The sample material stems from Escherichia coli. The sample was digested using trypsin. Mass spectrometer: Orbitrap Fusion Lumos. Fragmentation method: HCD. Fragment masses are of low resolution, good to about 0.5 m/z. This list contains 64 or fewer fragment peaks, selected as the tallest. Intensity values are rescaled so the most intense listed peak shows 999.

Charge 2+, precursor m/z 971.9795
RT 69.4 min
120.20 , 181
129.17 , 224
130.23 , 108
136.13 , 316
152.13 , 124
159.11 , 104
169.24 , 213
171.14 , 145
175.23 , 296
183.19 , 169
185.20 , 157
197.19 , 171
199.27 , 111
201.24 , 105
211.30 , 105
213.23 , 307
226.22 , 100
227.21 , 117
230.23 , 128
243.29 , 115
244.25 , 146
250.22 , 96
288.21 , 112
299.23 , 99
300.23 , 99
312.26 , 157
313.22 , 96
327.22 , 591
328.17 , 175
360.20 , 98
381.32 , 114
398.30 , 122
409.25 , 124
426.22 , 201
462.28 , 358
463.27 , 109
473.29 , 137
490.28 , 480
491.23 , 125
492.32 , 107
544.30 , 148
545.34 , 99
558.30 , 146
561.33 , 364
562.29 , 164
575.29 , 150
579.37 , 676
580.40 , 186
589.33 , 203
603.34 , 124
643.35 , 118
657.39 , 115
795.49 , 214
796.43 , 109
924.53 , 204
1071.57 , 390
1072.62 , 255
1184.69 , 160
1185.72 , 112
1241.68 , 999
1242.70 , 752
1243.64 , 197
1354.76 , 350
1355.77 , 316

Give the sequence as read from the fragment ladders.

Taking the precursor at m/z 971.9795 with its charge of 2+, we get a neutral mass of 1941.944 Da.

Start at 19.018 (water plus a proton) and follow the y series from the C-terminus:
y1 175.23: +156.21 = R
y2 288.21: +112.98 = L/I
y4 492.32: +204.11 = a gap (could be F + G, or G + M(+15.99), in either order)
y5 579.37: +87.05 = S
y7 795.49: +216.12 = a gap (could be D + T, or E + S, in either order)
y8 924.53: +129.04 = E
y9 1071.57: +147.04 = F
y10 1184.69: +113.12 = L/I
y11 1241.68: +56.99 = G
y12 1354.76: +113.08 = L/I
Subtracting the last y ion from MH+: 588.19 = an unresolved gap

The b series is read from the N-terminus and starts from a proton (1.007):
b2 197.19: +196.18 = a gap (could be P + V, in either order)
b3 312.26: +115.07 = D
b4 426.22: +113.96 = N
b5 589.33: +163.11 = Y

The steps fix <gap 196.18>DNYLGLFE<gap 216.12>S<gap 204.11>LR, where a mass stands for residues that they leave open. L = Leu or Ile.

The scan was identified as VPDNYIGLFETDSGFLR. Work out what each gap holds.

VP weighs 196.121, for the gap of 196.18.
TD weighs 216.075, for the gap of 216.12.
GF weighs 204.090, for the gap of 204.11.
Calculated mass 1941.947 Da; observed 1941.944 Da.

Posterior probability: 0.99
Marked peaks:
120.20,imm. F
136.13,imm. Y
169.24,a2+
175.23,y1+
197.19,b2+
288.21,y2+
312.26,b3+
398.30,a4+
409.25,b4-NH3+
426.22,b4+
492.32,y4+
561.33,a5+ or y5-H2O+
579.37,y5+
580.40,y5+ isotope
589.33,b5+
795.49,y7+
796.43,y7+ isotope
924.53,y8+
1071.57,y9+
1072.62,y9+ isotope
1184.69,y10+
1185.72,y10+ isotope
1241.68,y11+
1242.70,y11+ isotope
1354.76,y12+
1355.77,y12+ isotope